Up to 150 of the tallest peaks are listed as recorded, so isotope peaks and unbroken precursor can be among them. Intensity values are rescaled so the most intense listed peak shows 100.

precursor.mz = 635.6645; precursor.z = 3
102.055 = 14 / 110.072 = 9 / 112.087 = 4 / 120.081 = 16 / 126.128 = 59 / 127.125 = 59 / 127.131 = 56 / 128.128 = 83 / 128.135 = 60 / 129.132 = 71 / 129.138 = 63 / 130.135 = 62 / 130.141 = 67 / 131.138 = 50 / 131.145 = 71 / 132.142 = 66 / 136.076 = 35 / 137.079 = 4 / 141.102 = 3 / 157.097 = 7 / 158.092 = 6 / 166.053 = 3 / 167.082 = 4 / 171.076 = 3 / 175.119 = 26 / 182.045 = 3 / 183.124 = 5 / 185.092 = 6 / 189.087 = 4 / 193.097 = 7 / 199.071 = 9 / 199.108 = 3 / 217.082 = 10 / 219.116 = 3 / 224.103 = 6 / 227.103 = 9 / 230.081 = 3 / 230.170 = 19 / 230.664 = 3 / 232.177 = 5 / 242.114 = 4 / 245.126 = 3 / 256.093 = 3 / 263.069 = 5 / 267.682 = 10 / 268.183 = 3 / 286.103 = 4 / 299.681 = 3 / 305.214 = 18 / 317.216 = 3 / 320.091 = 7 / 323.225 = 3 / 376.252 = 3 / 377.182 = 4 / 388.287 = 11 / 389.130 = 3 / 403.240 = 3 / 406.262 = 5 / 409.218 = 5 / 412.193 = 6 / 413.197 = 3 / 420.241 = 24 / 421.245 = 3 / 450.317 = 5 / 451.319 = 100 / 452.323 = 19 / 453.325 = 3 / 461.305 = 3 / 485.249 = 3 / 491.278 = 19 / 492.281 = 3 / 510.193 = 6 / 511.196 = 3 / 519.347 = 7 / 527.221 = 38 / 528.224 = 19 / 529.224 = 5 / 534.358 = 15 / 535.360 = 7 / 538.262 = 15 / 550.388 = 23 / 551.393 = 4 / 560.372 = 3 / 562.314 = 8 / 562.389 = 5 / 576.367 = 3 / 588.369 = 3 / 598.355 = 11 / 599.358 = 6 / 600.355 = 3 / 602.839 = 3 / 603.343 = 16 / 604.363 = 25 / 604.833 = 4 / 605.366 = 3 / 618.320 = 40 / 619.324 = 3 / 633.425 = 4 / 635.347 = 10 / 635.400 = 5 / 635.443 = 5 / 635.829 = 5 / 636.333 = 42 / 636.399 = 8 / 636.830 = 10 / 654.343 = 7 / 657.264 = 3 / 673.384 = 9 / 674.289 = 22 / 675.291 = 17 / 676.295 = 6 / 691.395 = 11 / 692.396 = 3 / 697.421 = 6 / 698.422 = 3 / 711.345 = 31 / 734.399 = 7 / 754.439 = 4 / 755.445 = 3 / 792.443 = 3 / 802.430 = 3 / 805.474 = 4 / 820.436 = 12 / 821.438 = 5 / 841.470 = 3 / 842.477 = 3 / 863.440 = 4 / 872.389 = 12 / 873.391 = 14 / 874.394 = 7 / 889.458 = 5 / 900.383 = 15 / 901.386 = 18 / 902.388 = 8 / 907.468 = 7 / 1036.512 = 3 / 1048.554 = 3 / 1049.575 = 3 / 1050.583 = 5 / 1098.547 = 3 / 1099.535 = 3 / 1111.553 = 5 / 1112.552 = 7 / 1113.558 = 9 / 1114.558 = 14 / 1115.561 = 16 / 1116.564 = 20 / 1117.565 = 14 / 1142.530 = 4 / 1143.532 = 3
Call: [+304.2071]-N[+0.9840]ALSESEGDM[+15.9949]VK[+304.2071] (confidence 99%)
Explained intensity: 55% | Bond coverage: 10 of 11 | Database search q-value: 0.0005 | Precursor neutral mass: 1903.972 Da
Peak annotations:
- immonium E, 102.055
- reporter, 126.128
- reporter, 127.125
- reporter, 127.131
- reporter, 128.128
- reporter, 128.135
- reporter, 129.132
- reporter, 129.138
- reporter, 130.135
- reporter, 130.141
- reporter, 131.138
- reporter, 131.145
- reporter, 132.142
- whole tag, 305.214
- int(GDM[+15.9949]), 320.091
- int(SEGD), 389.130
- b1, 420.241
- b1 M+1, 421.245
- y1, 451.319
- y1 M+1, 452.323
- y1 M+2, 453.325
- b2, 491.278
- b2 M+1, 492.281
- y2, 550.388
- y2 M+1, 551.393
- a3, 576.367
- b3, 604.363
- b3 M+1, 605.366
- y3-CH4SO, 633.425
- b4-H2O, 673.384
- b4, 691.395
- b4 M+1, 692.396
- y3, 697.421
- y3 M+1, 698.422
- a5, 792.443
- b5-H2O, 802.430
- y5-CH4SO, 805.474
- b5, 820.436
- b5 M+1, 821.438
- b6-H2O, 889.458
- b6, 907.468
- b7, 1036.512

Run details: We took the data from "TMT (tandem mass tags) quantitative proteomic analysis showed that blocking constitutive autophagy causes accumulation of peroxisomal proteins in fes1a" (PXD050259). The sample was prepared from Arabidopsis thaliana. Experimental condition: material: seedlings; medium: MS solid medium. Proteins were proteolysed with trypsin. Instrument = Q Exactive HF; fragmentation = HCD.